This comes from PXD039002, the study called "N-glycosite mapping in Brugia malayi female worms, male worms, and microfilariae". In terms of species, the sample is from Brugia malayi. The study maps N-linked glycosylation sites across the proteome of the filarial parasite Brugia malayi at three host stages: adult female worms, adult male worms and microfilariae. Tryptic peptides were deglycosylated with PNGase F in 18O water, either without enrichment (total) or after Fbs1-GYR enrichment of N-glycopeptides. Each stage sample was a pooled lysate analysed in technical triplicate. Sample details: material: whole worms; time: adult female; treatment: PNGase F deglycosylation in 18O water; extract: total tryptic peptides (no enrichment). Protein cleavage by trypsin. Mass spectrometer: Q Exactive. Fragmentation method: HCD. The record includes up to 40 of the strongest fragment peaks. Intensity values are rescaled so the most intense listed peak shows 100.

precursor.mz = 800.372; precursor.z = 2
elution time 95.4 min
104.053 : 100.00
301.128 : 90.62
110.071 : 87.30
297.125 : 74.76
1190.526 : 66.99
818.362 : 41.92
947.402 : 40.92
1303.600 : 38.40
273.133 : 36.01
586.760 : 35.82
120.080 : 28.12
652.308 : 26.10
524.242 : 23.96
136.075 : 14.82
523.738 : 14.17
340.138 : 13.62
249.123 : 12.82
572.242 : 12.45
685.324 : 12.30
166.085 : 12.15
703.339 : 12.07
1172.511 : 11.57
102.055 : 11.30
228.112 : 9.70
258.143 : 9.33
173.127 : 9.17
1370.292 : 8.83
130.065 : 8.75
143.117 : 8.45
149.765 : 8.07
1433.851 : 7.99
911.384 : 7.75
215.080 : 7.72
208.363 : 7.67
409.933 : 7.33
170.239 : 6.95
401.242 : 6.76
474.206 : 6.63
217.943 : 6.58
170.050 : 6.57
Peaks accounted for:
y1 +F	166.085
y2 +M	297.125
b2 +HY	301.128
b6	703.339
b7 +D	818.362
b8 +E	947.402
b8^2+	474.206
b9^2+ +V	523.738
b11 +SG	1190.526
b12 +I	1303.600
b12^2+	652.308
b5-H2O	572.242
b6-H2O	685.324
b11-H2O	1172.511
b11-H2O^2+	586.760
a2	273.133
int. SGI	258.143
E immonium	102.055
M immonium	104.053
H immonium	110.071
F immonium	120.080
Y immonium	136.075
Possible peptides:
1. HYTTSIDEVSGIMF [almost certain]
Molecular formula: C71H106N16O24S
Monoisotopic mass: 1598.7287 Da
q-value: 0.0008
From protein: Bm10899 (Bm10899, A0A4E9EPP3)
Residues: 143-156
Order not shown by the fragments: H1-Y2, T3-I6, S10-G11